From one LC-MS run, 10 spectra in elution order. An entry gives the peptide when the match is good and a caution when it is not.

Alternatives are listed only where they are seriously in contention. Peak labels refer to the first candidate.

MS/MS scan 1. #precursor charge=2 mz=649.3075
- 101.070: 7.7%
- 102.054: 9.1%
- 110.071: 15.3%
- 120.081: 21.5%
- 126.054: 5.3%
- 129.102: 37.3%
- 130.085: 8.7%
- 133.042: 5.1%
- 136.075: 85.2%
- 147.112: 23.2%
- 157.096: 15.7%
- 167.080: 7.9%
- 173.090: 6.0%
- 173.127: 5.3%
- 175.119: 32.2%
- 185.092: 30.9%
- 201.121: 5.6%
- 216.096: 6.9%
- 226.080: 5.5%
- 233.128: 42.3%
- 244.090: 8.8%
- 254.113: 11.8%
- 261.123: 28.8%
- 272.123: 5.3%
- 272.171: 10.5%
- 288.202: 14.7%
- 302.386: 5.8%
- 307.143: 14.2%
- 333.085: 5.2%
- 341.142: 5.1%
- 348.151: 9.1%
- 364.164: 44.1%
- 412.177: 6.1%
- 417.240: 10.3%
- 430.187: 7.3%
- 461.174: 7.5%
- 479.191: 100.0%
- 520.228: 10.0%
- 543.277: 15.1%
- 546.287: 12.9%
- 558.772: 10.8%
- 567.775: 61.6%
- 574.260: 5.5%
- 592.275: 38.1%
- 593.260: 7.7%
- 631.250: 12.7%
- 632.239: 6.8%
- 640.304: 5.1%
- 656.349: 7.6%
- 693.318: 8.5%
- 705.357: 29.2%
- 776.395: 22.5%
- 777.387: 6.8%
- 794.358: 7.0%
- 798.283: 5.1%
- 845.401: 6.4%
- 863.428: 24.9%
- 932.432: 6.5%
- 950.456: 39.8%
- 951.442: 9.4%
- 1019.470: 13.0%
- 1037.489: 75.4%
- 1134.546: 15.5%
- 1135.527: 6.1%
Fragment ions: 479.191 is y4 | 136.075 is imm(Y) | 1037.489 is y10 | 567.775 is y11 2+ | 364.164 is y3 | 233.128 is a2 | 950.456 is y9 | 592.275 is y5 | 129.102 is y1-H2O | 185.092 is internal PS | 705.357 is y6 | 261.123 is b2 | 863.428 is y8 | 147.112 is y1 | 776.395 is y7 | 157.096 is internal PS-CO | 1134.546 is y11 | 543.277 is internal PSSSAL | 307.143 is y2 | 254.113 is internal PSS-H2O | 558.772 is y11-H2O 2+ | 348.151 is b3 | 130.085 is y1-NH3 | 167.080 is internal PS-H2O | 593.260 is b6 | 461.174 is y4-H2O | 430.187 is internal PSSSA | 777.387 is y7 M+1 | 272.123 is internal PSS | 333.085 is internal N(+0.98)GC(+57.02) | 133.042 is imm(C(cam)) | 640.304 is p-H2O 2+
Putative peptide: YPSSSALIN(+0.98)GC(+57.02)K
Confidence: very high
Close rivals: none
Bond coverage: 11 of 11

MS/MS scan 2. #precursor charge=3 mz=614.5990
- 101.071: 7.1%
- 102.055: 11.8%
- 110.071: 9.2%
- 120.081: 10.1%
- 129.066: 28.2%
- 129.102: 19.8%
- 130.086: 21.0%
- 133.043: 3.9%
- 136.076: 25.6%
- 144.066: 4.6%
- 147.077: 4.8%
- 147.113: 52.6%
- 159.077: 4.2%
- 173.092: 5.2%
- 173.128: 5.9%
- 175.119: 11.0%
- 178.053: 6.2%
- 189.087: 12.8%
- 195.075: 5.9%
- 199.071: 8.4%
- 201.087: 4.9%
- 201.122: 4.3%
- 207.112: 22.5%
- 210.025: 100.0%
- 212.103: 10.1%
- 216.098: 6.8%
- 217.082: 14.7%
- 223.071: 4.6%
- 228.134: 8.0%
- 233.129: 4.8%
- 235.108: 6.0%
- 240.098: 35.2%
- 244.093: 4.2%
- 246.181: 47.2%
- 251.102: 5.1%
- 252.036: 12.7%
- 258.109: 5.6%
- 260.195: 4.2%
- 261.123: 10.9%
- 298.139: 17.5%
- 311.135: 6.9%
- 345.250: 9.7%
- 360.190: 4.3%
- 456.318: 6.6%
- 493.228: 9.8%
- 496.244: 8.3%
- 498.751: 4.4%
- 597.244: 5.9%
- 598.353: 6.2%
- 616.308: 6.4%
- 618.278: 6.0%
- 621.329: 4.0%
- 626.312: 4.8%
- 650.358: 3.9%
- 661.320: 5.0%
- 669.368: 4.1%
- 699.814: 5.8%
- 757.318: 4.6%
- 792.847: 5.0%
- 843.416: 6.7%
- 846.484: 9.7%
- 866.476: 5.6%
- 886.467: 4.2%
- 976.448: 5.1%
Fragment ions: 240.098 is b2-H2O | 136.076 is imm(Y) | 102.055 is a1 | 493.228 is y4 | 110.071 is imm(H) | 101.071 is imm(Q) | 311.135 is b3-H2O | 618.278 is y10 2+ | 699.814 is y11 2+ | 258.109 is b2 | 976.448 is y8 | 792.847 is y13 2+ | 757.318 is y12 2+ | 621.329 is y5 | 133.043 is imm(C(cam))
Putative peptide: EQADYC(+57.02)VSHMKPYVD
Confidence: very high
Close rivals: none
Bond coverage: 7 of 14; Cleavage: one end was not made by the enzyme

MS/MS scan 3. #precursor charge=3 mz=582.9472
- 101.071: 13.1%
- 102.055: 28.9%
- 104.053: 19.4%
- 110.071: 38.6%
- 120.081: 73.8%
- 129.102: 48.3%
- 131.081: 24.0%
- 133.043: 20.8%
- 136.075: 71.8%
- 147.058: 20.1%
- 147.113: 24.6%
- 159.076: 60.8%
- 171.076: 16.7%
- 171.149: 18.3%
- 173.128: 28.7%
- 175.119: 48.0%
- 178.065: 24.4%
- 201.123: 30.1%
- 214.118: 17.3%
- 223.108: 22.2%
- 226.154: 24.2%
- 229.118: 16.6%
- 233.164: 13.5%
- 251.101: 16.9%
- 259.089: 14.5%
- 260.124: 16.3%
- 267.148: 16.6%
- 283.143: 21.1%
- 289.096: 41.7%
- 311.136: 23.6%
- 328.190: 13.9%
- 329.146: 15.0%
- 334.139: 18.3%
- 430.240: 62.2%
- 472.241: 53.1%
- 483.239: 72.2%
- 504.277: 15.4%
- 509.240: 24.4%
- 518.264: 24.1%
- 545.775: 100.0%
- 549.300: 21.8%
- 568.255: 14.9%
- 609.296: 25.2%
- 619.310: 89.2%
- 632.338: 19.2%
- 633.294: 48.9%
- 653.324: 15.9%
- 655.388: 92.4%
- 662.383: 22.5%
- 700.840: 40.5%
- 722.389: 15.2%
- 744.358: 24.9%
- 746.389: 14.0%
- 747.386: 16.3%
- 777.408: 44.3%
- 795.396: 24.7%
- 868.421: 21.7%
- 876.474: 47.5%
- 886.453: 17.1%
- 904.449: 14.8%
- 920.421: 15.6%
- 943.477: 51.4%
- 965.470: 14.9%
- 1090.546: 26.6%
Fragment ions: 545.775 is y10 2+ | 655.388 is y6 | 619.310 is y11 2+ | 120.081 is imm(F) | 136.075 is imm(Y) | 430.240 is y4 | 159.076 is b2 | 472.241 is y9 2+ | 943.477 is y9 | 175.119 is y1 | 289.096 is internal GGC(+71.04) | 700.840 is y12 2+ | 1090.546 is y10 | 744.358 is y13 2+ | 226.154 is internal PK | 131.081 is a2 | 311.136 is internal YF | 223.108 is internal SY-CO | 283.143 is internal YF-CO | 886.453 is y8 | 251.101 is internal SY | 260.124 is b3 | 329.146 is b4-H2O
Putative peptide: TGTSYFFGGC(+71.04)PKPASR
Confidence: moderate
Close rivals: none

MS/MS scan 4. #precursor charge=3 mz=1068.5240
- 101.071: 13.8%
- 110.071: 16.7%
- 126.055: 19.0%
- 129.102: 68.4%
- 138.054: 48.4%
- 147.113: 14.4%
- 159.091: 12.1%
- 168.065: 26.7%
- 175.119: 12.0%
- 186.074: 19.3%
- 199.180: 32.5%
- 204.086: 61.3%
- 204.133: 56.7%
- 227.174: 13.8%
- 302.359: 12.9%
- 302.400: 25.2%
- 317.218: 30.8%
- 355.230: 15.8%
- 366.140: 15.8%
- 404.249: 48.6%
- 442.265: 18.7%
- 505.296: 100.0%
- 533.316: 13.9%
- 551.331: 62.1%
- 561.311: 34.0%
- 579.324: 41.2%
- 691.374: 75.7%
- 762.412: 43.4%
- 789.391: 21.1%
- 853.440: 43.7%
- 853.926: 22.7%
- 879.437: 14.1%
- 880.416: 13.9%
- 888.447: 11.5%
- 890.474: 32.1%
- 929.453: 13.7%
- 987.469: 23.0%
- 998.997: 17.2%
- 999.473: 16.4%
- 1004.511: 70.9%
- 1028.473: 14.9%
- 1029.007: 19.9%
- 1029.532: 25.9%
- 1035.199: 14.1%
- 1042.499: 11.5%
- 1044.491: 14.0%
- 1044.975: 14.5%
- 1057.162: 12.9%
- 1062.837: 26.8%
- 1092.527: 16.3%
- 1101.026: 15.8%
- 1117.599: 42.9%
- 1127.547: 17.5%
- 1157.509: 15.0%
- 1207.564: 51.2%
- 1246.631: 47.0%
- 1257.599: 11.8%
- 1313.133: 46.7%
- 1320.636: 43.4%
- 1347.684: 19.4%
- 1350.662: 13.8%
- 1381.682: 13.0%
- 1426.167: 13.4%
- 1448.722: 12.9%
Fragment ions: 505.296 is y5 | 691.374 is y6 | 1004.511 is y9 | 129.102 is y1-H2O | 551.331 is a5 | 204.133 is y2 | 1207.564 is b11 | 404.249 is y4 | 1246.631 is y11 | 1313.133 is y23 2+ | 853.440 is b15 2+ | 762.412 is y7 | 1320.636 is b12 | 1117.599 is y10 | 579.324 is b5 | 561.311 is b5-H2O | 199.180 is a2 | 890.474 is y8 | 317.218 is y3 | 1062.837 is p-NH3 3+ | 789.391 is b14 2+ | 1347.684 is y12 | 442.265 is b4 | 998.997 is y17 2+ | 110.071 is imm(H) | 1092.527 is b10 | 355.230 is b3 | 147.113 is y1 | 227.174 is b2 | 101.071 is imm(Q) | 1448.722 is b13 | 159.091 is imm(W)
Putative peptide: LIQSHPESAEDLKEKC(+47.98)TELNQAWTSLGK
Confidence: high
Close rivals: none
Bond coverage: 22 of 27

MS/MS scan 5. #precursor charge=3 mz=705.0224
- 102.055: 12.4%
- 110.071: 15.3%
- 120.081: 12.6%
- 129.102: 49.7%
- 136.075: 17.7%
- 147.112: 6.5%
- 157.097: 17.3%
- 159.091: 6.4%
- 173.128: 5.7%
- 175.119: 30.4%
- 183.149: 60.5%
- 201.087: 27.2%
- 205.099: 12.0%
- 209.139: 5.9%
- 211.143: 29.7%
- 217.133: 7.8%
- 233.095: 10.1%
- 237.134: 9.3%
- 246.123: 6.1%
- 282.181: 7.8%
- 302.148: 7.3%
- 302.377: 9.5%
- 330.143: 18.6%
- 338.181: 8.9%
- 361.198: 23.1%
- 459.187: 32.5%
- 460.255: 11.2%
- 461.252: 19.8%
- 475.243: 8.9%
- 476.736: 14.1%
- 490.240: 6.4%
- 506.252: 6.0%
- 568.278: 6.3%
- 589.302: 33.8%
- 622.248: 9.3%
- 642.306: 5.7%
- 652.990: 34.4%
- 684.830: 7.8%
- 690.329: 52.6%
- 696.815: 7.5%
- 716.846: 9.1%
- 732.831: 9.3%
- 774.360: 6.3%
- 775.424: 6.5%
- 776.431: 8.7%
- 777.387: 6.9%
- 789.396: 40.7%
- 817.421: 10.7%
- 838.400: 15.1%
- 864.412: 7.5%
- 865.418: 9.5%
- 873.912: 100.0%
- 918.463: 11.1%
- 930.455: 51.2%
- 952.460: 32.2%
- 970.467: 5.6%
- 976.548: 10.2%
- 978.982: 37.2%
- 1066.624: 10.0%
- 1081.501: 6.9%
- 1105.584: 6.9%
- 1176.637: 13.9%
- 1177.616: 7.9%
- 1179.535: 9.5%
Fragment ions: 873.912 is y14 2+ | 930.455 is y15 2+ | 129.102 is a2 | 978.982 is y16 2+ | 652.990 is y16 3+ | 589.302 is y4 | 175.119 is y1 | 361.198 is y2 | 157.097 is b2 | 838.400 is y13 2+ | 102.055 is imm(E) | 918.463 is y7 | 817.421 is y6 | 1179.535 is y9 | 282.181 is internal PLA | 490.240 is y3 | 159.091 is imm(W) | 774.360 is y12 2+ | 970.467 is y16-NH3 2+
Putative peptide: GVPLAQRPDSC(+71.04)TLDVEWR
Confidence: moderate
Close rivals: none

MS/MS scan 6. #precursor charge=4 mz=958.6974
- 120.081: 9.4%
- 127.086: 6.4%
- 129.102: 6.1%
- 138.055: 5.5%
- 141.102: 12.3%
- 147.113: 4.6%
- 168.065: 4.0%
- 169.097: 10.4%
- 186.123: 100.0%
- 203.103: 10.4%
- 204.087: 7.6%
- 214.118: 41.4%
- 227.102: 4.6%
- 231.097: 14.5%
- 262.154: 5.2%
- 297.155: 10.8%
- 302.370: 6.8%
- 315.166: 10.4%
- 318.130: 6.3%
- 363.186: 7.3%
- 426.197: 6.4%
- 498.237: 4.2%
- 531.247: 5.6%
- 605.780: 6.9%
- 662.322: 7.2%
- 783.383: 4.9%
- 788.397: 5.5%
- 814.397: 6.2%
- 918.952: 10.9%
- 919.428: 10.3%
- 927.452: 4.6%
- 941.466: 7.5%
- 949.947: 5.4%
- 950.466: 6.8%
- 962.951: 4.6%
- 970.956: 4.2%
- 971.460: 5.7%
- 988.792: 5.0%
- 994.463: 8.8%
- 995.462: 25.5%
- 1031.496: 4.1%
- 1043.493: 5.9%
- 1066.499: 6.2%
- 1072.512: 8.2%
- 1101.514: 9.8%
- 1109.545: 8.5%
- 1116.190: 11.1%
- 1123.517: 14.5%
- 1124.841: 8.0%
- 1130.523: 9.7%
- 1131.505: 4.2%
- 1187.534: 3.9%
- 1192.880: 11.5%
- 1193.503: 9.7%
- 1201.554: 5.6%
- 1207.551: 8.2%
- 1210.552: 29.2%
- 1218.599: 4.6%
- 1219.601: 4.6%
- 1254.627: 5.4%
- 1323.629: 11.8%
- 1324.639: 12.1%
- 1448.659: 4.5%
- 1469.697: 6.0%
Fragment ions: 186.123 is a2 | 214.118 is b2 | 1210.552 is y11 | 995.462 is y8 | 1123.517 is y10 | 231.097 is internal TE | 141.102 is internal AP-CO | 1324.639 is y12 M+1 | 1323.629 is y12 | 297.155 is b3-H2O | 315.166 is b3 | 169.097 is internal AP | 203.103 is internal TE-CO | 120.081 is imm(F) | 363.186 is y3 | 662.322 is y12 2+ | 605.780 is y11 2+ | 426.197 is b4-H2O | 318.130 is internal TES | 1066.499 is y9 | 814.397 is y14 2+ | 129.102 is y1-H2O | 1043.493 is y18-H2O 2+ | 971.460 is y17 2+ M+1 | 531.247 is b5 | 783.383 is y6 | 927.452 is y16 2+ | 227.102 is internal PE | 1218.599 is y21-NH3 2+ | 147.113 is y1 | 970.956 is y17 2+ | 498.237 is y8 2+
Putative peptide: NVTESSSFSGGDNPHVLYSPEFR(+0.98)ISGAPDKYESEK
Confidence: low
Close rivals: none

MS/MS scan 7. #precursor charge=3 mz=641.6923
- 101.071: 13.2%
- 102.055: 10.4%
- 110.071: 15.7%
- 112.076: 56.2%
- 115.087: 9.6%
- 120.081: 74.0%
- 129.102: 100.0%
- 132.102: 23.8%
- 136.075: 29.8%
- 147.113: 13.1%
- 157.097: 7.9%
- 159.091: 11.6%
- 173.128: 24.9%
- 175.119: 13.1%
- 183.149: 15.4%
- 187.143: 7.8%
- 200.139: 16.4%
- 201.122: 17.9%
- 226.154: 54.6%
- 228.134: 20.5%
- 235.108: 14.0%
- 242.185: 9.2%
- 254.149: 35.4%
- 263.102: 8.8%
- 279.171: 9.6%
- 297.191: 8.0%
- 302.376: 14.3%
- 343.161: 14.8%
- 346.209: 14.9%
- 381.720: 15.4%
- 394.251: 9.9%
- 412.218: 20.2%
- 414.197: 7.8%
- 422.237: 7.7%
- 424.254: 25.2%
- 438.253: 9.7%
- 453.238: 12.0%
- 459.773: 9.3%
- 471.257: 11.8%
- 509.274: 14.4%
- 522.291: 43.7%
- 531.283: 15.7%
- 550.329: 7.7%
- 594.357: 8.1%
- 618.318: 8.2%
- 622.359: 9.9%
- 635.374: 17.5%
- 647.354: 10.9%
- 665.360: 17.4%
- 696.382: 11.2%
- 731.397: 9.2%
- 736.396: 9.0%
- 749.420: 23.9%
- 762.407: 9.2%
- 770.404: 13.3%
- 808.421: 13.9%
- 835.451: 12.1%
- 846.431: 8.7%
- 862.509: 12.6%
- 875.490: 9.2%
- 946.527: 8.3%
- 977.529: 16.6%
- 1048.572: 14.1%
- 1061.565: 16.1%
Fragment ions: no ion series assigned
Putative peptide: not identified

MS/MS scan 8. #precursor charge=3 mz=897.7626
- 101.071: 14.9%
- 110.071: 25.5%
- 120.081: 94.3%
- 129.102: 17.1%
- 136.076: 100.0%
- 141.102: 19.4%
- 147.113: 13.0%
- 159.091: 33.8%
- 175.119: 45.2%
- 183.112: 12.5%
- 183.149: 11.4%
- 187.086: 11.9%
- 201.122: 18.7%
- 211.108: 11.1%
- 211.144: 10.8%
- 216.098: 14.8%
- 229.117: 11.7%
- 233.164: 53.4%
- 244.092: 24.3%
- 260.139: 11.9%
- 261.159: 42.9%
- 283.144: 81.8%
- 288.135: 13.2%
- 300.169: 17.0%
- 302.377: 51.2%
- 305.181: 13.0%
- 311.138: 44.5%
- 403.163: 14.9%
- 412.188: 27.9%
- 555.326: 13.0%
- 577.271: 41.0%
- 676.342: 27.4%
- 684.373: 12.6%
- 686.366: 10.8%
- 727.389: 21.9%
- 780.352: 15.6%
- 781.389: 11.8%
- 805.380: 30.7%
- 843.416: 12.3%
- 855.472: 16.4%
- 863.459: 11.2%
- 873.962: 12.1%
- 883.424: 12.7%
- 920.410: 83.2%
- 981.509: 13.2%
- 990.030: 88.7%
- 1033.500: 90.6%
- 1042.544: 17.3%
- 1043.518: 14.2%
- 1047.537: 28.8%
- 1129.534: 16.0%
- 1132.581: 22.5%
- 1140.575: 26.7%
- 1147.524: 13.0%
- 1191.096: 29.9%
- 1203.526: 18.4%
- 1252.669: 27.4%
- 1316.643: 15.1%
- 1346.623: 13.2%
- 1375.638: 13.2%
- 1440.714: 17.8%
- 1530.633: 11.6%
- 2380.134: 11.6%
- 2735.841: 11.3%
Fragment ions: 120.081 is imm(F) | 1033.500 is y8 | 920.410 is y7 | 233.164 is a2 | 175.119 is y1 | 261.159 is b2 | 577.271 is y4 | 159.091 is imm(W) | 805.380 is y6 | 676.342 is y5 | 110.071 is imm(H) | 1132.581 is y9 | 1203.526 is b10 | 780.352 is b13 2+ | 1316.643 is b11 | 403.163 is internal EVC(+71.04) | 1375.638 is y11
Putative peptide: LFMSC(+57.02)LHAWGLNEVLDEVC(+71.04)LDR
Confidence: low
Close rivals: none

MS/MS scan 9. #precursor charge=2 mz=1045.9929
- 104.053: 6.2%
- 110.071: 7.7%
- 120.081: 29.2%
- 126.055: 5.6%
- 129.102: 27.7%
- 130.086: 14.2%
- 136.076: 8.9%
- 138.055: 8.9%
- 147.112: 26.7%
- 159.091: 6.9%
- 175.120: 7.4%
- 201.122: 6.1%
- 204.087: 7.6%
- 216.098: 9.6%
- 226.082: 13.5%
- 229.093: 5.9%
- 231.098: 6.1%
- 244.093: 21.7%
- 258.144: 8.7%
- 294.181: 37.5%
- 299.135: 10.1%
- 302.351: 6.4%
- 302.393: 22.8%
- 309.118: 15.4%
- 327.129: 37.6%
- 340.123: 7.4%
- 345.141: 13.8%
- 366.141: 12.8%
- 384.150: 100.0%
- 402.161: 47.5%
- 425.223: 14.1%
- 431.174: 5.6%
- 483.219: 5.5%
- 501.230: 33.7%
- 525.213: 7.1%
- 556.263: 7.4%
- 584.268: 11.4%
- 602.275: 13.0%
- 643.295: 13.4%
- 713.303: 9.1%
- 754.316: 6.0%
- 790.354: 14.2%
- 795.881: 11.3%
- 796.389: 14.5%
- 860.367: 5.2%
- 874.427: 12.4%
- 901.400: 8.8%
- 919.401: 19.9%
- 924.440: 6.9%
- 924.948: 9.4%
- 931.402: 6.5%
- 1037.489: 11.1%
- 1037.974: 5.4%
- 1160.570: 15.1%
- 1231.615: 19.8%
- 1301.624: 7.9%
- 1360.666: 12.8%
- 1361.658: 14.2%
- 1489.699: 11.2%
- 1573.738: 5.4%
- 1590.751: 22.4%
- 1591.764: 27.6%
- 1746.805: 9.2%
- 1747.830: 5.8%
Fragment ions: 384.150 is b4-H2O | 402.161 is b4 | 327.129 is b3-H2O | 294.181 is y2 | 501.230 is b5 | 120.081 is imm(F) | 129.102 is y1-H2O | 1591.764 is y13 M+1 | 147.112 is y1 | 1590.751 is y13 | 244.093 is b2 | 919.401 is y7 | 1231.615 is y10 | 1160.570 is y9 | 796.389 is y13 2+ M+1 | 790.354 is y6 | 1361.658 is y11 M+1 | 130.086 is y1-NH3 | 425.223 is y3 | 345.141 is b3 | 226.082 is b2-H2O | 643.295 is y5 | 602.275 is b6 | 1360.666 is y11 | 584.268 is b6-H2O | 795.881 is y13 2+ | 1489.699 is y12 | 1037.489 is p-NH3 2+ | 216.098 is a2 | 924.948 is y16 2+ M+1 | 713.303 is b7-H2O | 901.400 is y7-H2O | 258.144 is internal KE | 1301.624 is b12 | 556.263 is y4 | 924.440 is y16 2+ | 931.402 is b9 | 104.053 is imm(M) | 201.122 is internal VT | 231.098 is internal TE | 431.174 is internal TEEA | 483.219 is b5-H2O | 1037.974 is p-NH3 2+ M+1 | 1573.738 is y13-NH3 | 860.367 is b8
Putative peptide: (+27.99)-NTTGVTEEALKEFSMMFK
Confidence: high
Close rivals: none
Bond coverage: 15 of 17

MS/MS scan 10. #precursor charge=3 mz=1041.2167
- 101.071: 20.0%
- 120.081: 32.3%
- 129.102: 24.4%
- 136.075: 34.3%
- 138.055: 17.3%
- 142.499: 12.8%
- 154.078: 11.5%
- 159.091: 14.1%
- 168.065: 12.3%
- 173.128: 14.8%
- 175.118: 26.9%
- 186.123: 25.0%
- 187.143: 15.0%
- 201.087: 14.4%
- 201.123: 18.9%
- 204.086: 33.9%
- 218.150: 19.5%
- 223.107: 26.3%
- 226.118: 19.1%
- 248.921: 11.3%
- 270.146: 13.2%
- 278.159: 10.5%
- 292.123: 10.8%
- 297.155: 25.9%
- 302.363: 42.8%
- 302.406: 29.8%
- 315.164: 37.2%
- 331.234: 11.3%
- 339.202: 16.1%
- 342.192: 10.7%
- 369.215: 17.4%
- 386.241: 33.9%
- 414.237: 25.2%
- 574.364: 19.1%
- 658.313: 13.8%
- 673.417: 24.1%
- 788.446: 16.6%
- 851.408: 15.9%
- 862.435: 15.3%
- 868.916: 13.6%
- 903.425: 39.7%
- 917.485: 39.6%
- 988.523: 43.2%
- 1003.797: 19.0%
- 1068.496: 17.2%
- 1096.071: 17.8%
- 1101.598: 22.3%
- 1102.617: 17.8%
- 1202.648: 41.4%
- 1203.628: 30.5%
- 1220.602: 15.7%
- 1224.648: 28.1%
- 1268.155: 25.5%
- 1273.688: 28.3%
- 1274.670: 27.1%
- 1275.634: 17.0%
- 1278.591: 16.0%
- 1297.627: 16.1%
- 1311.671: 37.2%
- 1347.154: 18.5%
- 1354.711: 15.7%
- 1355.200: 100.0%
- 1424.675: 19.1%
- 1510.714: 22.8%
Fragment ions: 988.523 is y10 | 1202.648 is y12 | 917.485 is y9 | 315.164 is b3 | 386.241 is a4 | 1273.688 is y13 | 1274.670 is y13 M+1 | 297.155 is b3-H2O | 414.237 is b4 | 129.102 is y1-H2O | 673.417 is y7 | 1510.714 is b15 | 1101.598 is y11 | 101.071 is imm(Q) | 218.150 is y2 | 574.364 is y6 | 201.123 is b2 | 1102.617 is y11 M+1 | 788.446 is y8 | 339.202 is internal PQL | 1354.711 is y27 2+ | 173.128 is a2 | 658.313 is b7-NH3 | 331.234 is y3
Putative peptide: LSNVSSSGSINLLESPQLATLAEDVTAALAK with a sodium ion in place of a proton (+21.982 Da) (unlocalised)
Confidence: low
Close rivals: none

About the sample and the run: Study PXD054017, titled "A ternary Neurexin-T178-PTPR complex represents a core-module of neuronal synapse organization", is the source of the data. The study covers Mus musculus and Rattus norvegicus. Experimental condition: material: brain membrane fraction; treatment: none (input membranes); method: Q Exactive HF-X, HCD top25. Peptides were generated by digestion with trypsin. Fragmentation method: HCD.